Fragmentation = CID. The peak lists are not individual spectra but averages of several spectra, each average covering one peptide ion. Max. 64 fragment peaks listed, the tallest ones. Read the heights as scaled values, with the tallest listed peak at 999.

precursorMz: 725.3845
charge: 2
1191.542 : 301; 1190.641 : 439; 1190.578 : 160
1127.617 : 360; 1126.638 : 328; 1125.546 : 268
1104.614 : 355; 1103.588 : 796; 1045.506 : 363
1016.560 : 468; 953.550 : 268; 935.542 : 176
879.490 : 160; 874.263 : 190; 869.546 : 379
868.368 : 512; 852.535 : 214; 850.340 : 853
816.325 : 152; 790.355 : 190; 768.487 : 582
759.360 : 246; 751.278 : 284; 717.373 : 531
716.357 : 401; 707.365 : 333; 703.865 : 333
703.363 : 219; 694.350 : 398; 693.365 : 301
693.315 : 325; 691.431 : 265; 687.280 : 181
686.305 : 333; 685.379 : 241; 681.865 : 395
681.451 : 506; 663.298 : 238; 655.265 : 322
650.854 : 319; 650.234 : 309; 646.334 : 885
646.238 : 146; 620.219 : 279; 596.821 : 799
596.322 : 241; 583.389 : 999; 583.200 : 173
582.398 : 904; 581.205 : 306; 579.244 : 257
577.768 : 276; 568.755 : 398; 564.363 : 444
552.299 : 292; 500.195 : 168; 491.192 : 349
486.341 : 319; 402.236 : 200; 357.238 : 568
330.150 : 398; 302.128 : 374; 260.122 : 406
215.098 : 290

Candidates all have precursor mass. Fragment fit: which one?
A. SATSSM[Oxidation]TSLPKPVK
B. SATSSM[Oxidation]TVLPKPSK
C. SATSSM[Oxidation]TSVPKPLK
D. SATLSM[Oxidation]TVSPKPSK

Best fit: C

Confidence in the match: 99%
Annotation: y5 (582.40), y12++ (646.33), b9-H2O (850.34), y10 (1103.59), y7 (768.49), y3 (357.24), b9 (868.37), y6 (681.45), y9 (1016.56), y11 (1190.64), b3 (260.12), prec-H2O++ (716.36), y13++ (681.87), y8 (869.55), y11-CH4SO (1126.64), b6 (581.21), prec-CH4SO++ (693.37), y10++ (552.30), b8-H2O (751.28), y8-NH3 (852.54), b12 (1190.58)